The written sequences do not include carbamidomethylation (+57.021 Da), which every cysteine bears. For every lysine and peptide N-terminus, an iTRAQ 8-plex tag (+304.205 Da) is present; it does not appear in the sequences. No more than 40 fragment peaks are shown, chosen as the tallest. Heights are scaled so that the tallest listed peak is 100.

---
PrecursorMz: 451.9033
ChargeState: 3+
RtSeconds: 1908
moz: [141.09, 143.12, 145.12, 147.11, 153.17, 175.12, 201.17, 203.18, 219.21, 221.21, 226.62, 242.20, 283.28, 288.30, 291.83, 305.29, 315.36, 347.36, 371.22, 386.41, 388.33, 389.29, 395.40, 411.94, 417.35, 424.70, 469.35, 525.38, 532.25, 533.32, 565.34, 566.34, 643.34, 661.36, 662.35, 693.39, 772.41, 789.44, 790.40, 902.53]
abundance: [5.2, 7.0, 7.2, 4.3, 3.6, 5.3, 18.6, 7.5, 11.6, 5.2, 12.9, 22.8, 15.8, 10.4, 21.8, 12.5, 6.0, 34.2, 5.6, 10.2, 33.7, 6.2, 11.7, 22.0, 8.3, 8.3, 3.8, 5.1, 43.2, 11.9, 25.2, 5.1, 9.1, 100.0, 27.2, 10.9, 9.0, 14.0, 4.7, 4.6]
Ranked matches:
1. M(+15.99)LQEDELR - 99%
Error: -2.4 ppm | Bond coverage: 7 of 7 | Residues the ladder does not order: none
Fragment assignments: y1 (175.12); b1^2 (226.62); b2^2 (283.28); y2 (288.30); b3^2 (347.36); y6-H2O^2 (386.41); y6^2 (395.40); b4^2 (411.94); y3 (417.35); b5^2 (469.35); y4 (532.25); y4 iso1 (533.32); b2 (565.34); b2 iso1 (566.34); y5-H2O (643.34); y5 (661.36); y5 iso1 (662.35); b3 (693.39); y6-NH3 (772.41); y6 (789.44); y6 iso1 (790.40); y7 (902.53)

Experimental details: In terms of species, the sample is from Rattus rattus. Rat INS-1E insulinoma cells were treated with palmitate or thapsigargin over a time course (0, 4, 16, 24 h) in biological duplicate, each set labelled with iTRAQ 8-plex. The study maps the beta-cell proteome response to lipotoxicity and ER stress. Experimental condition: material: INS-1E insulinoma cells; strain: INS-1E. The proteins underwent trypsin digestion. Instrument used: LTQ Orbitrap Velos. Fragmentation used: CID. Expect fragment mass errors of up to 0.5 m/z.